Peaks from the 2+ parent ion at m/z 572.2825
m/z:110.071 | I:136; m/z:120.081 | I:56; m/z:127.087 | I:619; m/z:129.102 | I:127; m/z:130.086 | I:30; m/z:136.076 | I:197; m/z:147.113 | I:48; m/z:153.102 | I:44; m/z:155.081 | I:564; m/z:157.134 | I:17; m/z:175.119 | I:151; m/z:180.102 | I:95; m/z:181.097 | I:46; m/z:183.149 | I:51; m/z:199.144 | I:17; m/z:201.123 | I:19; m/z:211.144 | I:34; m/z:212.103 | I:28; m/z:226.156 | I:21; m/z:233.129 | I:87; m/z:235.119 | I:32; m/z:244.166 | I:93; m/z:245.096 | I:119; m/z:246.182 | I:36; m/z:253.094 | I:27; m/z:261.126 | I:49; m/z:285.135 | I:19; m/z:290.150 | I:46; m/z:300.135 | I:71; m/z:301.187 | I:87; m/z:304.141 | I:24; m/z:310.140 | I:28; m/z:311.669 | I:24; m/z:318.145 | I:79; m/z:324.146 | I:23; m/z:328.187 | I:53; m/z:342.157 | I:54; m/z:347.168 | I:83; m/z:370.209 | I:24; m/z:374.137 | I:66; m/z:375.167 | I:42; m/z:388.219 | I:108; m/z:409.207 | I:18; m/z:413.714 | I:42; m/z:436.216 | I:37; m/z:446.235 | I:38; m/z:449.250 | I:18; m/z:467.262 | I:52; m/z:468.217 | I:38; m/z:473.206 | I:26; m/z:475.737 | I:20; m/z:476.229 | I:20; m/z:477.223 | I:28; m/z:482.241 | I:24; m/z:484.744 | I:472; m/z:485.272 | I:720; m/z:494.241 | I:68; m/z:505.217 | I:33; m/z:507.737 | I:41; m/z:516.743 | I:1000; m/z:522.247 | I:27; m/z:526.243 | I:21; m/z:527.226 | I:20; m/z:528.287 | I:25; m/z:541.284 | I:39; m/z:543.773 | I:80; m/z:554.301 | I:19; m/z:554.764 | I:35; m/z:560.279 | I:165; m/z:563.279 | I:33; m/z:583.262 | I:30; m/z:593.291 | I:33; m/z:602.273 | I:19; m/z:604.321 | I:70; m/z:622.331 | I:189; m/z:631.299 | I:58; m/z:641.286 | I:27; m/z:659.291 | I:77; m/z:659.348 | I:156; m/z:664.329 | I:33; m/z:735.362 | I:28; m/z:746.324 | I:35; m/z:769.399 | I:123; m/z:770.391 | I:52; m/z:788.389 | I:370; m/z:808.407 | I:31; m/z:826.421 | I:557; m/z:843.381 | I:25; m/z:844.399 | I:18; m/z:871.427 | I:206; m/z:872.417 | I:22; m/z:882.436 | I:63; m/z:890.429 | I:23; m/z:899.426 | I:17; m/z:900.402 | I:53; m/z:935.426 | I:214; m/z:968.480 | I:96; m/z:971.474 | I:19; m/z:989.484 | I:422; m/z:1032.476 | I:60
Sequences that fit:
* GPYGFHPSGPK, probability 99%
Modified residues: none; Chemical formula: C54H74N14O14; Calculated mass: 1142.5509 Da; Precursor mass error: -0.4 ppm; Matched intensity: 53%; Backbone bonds with an ion: 10 of 10; Observed mass: 1142.550 Da; Peptide ends: one end was not made by the enzyme
Annotation:
y1: 147.113
y2: 244.166
y3: 301.187
y4: 388.219
y5: 485.272
y6: 622.331
y6^2+: 311.669
y7: 769.399
y8: 826.421
y8^2+: 413.714
y9: 989.484
y10^2+: 543.773
b2: 155.081
b3: 318.145
b4: 375.167
b6: 659.291
b8: 843.381
b9: 900.402
y1-H2O: 129.102
y1-NH3: 130.086
y2-H2O: 226.156
y4-H2O: 370.209
y5-H2O: 467.262
y6-H2O: 604.321
y8-H2O: 808.407
y9-H2O: 971.474
b3-H2O: 300.135
b6-H2O: 641.286
a2: 127.087
a3: 290.150
a6: 631.299
precursor-H2O^2+: 563.279
int(PY-CO): 233.129
int(HP): 235.119
int(PY): 261.126
int(FH): 285.135
int(GFH): 342.157
int(YGFH): 505.217
int(PYGFH): 602.273
immonium H: 110.071
immonium F: 120.081
immonium Y: 136.076

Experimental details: Material from Dehalobacter restrictus was analysed. Proteins were digested with trypsin. Tandem mass spectra were obtained on Orbitrap Exploris 480 by means of HCD fragmentation.